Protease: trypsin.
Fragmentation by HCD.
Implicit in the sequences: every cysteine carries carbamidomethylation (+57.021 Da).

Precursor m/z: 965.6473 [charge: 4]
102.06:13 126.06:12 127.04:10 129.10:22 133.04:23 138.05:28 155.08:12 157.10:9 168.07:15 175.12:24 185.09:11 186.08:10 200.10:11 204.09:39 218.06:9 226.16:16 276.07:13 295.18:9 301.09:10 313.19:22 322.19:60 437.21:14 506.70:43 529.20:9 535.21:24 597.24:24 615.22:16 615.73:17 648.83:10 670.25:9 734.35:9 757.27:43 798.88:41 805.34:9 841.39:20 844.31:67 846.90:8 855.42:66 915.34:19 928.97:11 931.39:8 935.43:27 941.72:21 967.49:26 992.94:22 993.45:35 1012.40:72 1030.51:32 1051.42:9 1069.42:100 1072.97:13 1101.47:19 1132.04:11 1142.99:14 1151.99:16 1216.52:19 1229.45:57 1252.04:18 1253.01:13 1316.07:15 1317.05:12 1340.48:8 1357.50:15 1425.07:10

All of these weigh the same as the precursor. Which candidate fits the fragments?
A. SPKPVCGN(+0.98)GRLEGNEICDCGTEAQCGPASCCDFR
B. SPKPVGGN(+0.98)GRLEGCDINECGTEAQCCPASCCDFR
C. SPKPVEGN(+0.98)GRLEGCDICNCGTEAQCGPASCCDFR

(A)
The b and y ion matches total 30 for A, 12 for B and 24 for C.

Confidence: confident
Assignments: y_9 at 1069.42, y_8 at 1012.40, y_6 at 844.31, b_16^2+ at 855.42, y_2 at 322.19, y_10 at 1229.45, y_8^2+ at 506.70, y_5 at 757.27, b_15^2+ at 798.88, b_18^2+ iso1 at 993.45, b_17^2+ at 935.43, y_9^2+ at 535.21, y_1 at 175.12, y_4 at 597.24, imm. C(cam) at 133.04, b_18^2+ at 992.94, b_3 at 313.19, b_8 at 841.39, y_7 at 915.34, b_22^2+ at 1216.52, b_20^2+ at 1101.47, b_23^2+ at 1252.04, y_10^2+ iso1 at 615.73, b_21^2+ at 1151.99, y_10^2+ at 615.22, internal PK at 226.16, y_11 at 1357.50, b_24^2+ at 1316.07, b_21-H2O^2+ at 1142.99, y_3 at 437.21, b_19^2+ at 1072.97, imm. E at 102.06, internal CD at 276.07, internal GP at 155.08, internal AQ at 200.10, b_2 at 185.09, b_12^2+ at 648.83, y_11-H2O^2+ at 670.25, b_14^2+ at 734.35, internal PVCGN(+0.98) at 529.20, internal CG at 218.06, b_3^2+ at 157.10, b_3-H2O at 295.18, y_9-H2O at 1051.42, b_16-NH3^2+ at 846.90, y_11-NH3 at 1340.48